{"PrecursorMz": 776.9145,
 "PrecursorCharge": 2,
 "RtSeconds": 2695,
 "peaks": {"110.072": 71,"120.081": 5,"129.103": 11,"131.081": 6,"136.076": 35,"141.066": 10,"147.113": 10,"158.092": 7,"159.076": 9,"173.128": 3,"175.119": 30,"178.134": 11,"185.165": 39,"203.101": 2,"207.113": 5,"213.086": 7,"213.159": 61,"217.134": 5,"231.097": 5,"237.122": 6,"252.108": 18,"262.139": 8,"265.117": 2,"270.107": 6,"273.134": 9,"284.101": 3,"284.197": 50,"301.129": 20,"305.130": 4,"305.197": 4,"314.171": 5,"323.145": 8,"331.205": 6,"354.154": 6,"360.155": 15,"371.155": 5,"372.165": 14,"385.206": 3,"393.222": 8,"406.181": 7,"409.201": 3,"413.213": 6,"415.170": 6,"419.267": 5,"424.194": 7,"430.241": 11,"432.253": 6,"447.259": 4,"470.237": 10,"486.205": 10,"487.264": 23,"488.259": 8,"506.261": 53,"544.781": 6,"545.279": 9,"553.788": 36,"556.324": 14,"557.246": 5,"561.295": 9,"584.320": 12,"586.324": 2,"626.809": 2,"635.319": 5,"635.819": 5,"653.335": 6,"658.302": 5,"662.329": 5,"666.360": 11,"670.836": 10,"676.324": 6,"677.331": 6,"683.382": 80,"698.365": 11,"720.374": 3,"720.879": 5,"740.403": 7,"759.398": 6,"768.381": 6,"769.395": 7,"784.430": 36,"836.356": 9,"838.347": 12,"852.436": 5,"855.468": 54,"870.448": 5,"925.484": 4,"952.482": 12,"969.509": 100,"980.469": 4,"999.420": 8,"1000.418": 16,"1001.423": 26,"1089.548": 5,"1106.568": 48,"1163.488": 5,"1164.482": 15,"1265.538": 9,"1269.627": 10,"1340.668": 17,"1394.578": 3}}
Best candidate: IVAYHNATPVGPGTR
Assignment confidence: firm, 99%
Other contenders: -
Mods: none
Calculated monoisotopic mass: 1551.8158 Da
Mass error: -0.9 ppm
Explained intensity: 72%
Cleavages seen: 12 of 14
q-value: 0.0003
Peak assignments: 969.51 = y10 | 683.38 = y7 | 110.07 = Imm-H | 213.16 = b2 | 855.47 = y9 | 284.20 = b3 | 1106.57 = y11 | 185.17 = a2 | 784.43 = y8 | 553.79 = y11++ | 136.08 = Imm-Y | 175.12 = y1 | 487.26 = y5 | 301.13 = internal YH | 252.11 = internal HN | 1340.67 = y13 | 556.32 = a5 | 372.17 = internal AYH | 584.32 = b5 | 952.48 = y10-NH3 | 666.36 = y7-NH3 | 698.37 = b6 | 430.24 = y4 | 470.24 = y5-NH3 | 1269.63 = y12 | 670.84 = y13++ | 141.07 = internal GT-H2O | 486.21 = internal AYHN | 159.08 = internal GT | 273.13 = internal YH-CO | 545.28 = y11-NH3++ | 323.15 = internal HNA | 769.40 = b7 | 158.09 = y1-NH3 | 424.19 = internal HNAT | 415.17 = internal YHN | 413.21 = y4-NH3 | 131.08 = internal GT-CO | 544.78 = y11-H2O++ | 870.45 = b8 | 635.82 = y12++ isotope | 635.32 = y12++ | 419.27 = a4 | 852.44 = b8-H2O | 662.33 = y13-NH3++ | 1089.55 = y11-NH3 | 447.26 = b4 | 385.21 = b7++ | 720.37 = y14++ | 626.81 = y12-NH3++ | 586.32 = y6

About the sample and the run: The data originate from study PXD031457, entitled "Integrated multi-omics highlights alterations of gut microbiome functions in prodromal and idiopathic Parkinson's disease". Sample conditions: organism: human gut metagenome; material: feces. Enzyme used for proteolysis: trypsin. Spectra from Q Exactive HF.